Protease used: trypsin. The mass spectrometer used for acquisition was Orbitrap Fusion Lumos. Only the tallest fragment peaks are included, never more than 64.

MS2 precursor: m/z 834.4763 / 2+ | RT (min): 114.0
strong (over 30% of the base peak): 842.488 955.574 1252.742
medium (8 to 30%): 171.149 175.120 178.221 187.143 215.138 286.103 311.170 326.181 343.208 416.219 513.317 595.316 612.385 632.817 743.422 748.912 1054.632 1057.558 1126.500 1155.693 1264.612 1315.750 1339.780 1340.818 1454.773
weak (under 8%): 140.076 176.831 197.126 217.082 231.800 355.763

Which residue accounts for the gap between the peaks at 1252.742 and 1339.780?
The two peaks differ by 87.038; this matches serine (S), residue mass 87.032.

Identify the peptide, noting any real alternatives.
LTNSPTVIVMVGLPAR
Reliability: high, 99%

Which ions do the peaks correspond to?
y1 (175.12), a2 (187.14), b2-H2O (197.13), b2 (215.14), b3-H2O (311.17), y3-NH3 (326.18), y3 (343.21), b4 (416.22), y5 (513.32), y6 (612.39), y7 (743.42), y8 (842.49), y9 (955.57), y10 (1054.63), y11 (1155.69), y12 (1252.74), y13 (1339.78)

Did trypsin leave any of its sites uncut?
None were missed.

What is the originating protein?
6-phosphofructo-2-kinase/fructose-2,6-bisphosphatase 3 (PFKFB3, Q16875), residues 31 to 46.

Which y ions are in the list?
y1, y3, y5, y6, y7, y8, y9, y10, y11, y12 and y13.

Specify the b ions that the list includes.
b2 and b4.